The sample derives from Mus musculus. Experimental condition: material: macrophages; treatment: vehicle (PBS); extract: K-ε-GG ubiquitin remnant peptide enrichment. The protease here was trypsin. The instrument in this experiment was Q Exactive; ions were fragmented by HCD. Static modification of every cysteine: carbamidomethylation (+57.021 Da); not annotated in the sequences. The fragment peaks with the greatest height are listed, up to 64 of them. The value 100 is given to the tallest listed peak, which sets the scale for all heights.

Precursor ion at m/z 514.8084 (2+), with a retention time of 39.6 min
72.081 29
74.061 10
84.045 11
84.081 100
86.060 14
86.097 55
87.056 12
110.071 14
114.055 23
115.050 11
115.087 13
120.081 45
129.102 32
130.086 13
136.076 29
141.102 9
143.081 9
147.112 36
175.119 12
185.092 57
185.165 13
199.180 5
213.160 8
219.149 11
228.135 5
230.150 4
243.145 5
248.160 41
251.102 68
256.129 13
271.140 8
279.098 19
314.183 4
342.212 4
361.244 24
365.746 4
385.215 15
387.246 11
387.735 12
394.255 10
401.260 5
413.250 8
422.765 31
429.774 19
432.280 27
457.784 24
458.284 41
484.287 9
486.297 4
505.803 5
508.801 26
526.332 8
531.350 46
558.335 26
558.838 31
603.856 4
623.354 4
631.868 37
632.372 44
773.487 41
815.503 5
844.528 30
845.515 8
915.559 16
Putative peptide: [Acetyl]-AAAK[GG]VALTK
ID confidence: high
Mods: acetylation on the N-terminus and a diglycine remnant of ubiquitin on K4
Chemical formula: C45H81N13O14
Calculated mass: 1027.6026 Da
Bonds covered: 8 of 8
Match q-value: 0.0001
From protein: Electrogenic aspartate/glutamate antiporter SLC25A13, mitochondrial (Slc25a13, Q9QXX4)
Residues whose order the peaks leave open: none
Assigned peaks:
72.081 immonium V
74.061 immonium T
84.081 immonium K-NH3
86.060 a1
86.097 immonium L/I
114.055 b1
115.087 int. AA-CO
129.102 y1-H2O
130.086 y1-NH3
143.081 int. AA
147.112 y1
185.092 b2
228.135 a3
230.150 y2-H2O
248.160 y2
256.129 b3
314.183 int. AK[GG]
342.212 int. K[GG]V
361.244 y3
387.246 y6++
413.250 int. AK[GG]V
422.765 y7++
432.280 y4
458.284 y8++
484.287 int. AAK[GG]V
505.803 prec-H2O++
526.332 int. K[GG]VAL
531.350 y5
773.487 y6
844.528 y7
915.559 y8